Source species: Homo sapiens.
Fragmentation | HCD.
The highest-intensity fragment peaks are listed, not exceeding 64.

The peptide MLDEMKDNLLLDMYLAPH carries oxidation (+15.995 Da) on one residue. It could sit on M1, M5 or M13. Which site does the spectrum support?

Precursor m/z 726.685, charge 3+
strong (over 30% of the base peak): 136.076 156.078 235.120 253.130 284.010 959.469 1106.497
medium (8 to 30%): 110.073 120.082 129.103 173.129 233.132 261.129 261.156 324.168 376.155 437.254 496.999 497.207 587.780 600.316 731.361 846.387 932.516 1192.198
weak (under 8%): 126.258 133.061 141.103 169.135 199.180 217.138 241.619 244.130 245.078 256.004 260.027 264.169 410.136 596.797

The modification is placed on M1, which gives M(+15.99)LDEMKDNLLLDMYLAPH. Agreement with b2 at 261.129 and b3 at 376.155 is found for M1 but not for M5. Compatible with y7 at 846.387, y8 at 959.469 and b9 at 1106.497: M1. Not compatible: M13.

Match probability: 99%
Annotation: {"253.130": "y2", "235.120": "y2-H2O", "156.078": "y1", "136.076": "imm. Y", "1106.497": "b9", "959.469": "y8", "233.132": "a2", "846.387": "y7", "600.316": "y5", "261.129": "b2", "497.207": "b8^2", "324.168": "y3", "731.361": "y6", "376.155": "b3", "110.073": "imm. H", "437.254": "y4", "245.078": "internal-DE", "244.130": "internal-KD"}